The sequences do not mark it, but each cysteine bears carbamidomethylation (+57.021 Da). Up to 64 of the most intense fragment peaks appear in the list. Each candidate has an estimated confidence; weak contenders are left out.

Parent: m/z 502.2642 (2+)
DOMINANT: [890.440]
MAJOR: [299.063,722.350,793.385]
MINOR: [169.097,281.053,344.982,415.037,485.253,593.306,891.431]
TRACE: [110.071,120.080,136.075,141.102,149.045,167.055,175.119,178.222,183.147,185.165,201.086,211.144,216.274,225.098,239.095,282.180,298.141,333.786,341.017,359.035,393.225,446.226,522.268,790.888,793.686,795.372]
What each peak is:
175.12 → y_1 +R
393.23 → y_3 +AF
522.27 → y_4 +E
593.31 → y_5 +A
722.35 → y_6 +E
793.39 → y_7 +A
890.44 → y_8 +P
211.14 → b_2 +LP
282.18 → b_3 +A
183.15 → a_2
141.10 → internal PA-28
169.10 → internal PA
201.09 → internal AE
298.14 → internal PAE
120.08 → immonium F
Top candidate: LPAEAEAFR, 99%
Molecular formula: C45H70N12O14
Theoretical neutral mass: 1002.5134 Da
Precursor error: +0.4 ppm
Explained intensity: 70%
Bond coverage: 7 of 8
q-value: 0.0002
Protein: Flotillin-2 (Flo2, O61492)
Protein positions: 301-309
Organism: Drosophila melanogaster
Precursor neutral mass: 1002.514 Da

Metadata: Species of origin: Drosophila melanogaster. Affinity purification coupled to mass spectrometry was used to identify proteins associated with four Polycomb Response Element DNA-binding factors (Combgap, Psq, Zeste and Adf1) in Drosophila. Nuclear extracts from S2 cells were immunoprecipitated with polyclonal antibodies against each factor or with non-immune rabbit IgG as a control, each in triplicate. Experimental condition: strain: S2 cells; material: nuclear extract; extract: immunoprecipitation eluate. Proteolysis was carried out with trypsin. Which instrument? Orbitrap Fusion Lumos.